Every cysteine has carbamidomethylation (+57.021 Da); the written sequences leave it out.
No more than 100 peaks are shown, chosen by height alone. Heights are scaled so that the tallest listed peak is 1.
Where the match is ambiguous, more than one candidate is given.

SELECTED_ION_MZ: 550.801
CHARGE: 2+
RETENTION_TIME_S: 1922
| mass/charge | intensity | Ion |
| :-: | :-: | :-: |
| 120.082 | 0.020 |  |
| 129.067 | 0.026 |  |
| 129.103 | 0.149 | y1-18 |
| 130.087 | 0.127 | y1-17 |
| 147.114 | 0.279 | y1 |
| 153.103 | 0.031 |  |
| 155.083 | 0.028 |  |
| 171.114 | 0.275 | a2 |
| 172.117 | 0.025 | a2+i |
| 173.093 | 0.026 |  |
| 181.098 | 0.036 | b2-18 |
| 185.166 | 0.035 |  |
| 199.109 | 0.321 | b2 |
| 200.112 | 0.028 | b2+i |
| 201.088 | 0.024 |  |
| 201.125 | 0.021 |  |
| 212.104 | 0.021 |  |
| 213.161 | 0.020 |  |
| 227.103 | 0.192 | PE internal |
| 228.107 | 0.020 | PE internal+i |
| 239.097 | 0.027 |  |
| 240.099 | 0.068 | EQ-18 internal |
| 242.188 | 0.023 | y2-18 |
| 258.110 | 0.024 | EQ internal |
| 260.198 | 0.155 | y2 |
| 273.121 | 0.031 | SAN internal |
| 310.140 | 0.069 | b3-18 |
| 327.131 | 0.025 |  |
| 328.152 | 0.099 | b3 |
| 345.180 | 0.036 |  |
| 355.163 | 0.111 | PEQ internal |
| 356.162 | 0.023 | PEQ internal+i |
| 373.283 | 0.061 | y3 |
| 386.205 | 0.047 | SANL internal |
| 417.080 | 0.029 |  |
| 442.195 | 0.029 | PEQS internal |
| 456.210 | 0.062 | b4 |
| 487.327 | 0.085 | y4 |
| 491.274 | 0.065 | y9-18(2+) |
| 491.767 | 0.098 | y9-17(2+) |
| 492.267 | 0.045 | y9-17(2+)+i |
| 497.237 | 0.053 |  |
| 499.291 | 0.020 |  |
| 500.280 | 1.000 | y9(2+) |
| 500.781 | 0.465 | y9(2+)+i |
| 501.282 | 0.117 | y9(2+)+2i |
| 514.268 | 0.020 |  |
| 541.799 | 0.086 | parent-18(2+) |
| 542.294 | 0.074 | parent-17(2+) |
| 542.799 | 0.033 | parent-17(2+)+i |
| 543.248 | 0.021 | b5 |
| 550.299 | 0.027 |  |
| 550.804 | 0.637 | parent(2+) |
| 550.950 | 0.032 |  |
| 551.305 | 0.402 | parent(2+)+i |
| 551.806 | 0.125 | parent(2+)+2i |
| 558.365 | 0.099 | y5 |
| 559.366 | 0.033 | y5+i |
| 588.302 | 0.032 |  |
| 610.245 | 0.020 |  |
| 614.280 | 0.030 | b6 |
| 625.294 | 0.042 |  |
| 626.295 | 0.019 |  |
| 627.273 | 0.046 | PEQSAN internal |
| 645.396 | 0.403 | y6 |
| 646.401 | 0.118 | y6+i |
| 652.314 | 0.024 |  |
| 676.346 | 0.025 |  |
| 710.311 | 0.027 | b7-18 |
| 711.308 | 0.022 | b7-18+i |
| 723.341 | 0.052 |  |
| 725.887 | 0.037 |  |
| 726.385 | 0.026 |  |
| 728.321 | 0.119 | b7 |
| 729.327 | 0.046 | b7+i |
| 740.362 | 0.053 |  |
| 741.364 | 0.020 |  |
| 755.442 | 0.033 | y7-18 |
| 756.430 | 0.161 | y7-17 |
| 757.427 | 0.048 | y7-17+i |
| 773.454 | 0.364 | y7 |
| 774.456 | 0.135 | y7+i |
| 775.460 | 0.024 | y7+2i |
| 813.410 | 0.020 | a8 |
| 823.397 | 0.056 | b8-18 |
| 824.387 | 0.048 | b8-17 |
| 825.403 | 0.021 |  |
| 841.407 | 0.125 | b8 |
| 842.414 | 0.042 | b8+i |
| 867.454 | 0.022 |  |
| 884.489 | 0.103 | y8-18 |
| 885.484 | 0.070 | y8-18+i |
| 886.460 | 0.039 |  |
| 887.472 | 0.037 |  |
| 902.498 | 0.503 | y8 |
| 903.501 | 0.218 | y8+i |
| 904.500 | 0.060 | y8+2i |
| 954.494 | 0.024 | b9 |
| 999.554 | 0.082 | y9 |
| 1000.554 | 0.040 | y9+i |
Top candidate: TPEQSANLLK
ID confidence: 99%
Molecular formula: C47H81N13O17
Backbone bonds with an ion: 9 of 9
Organism: Homo sapiens
Measured neutral mass: 1099.587 Da
Order not fixed by the main ion series: none

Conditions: Organism: Homo sapiens. Method used for fragmentation: HCD.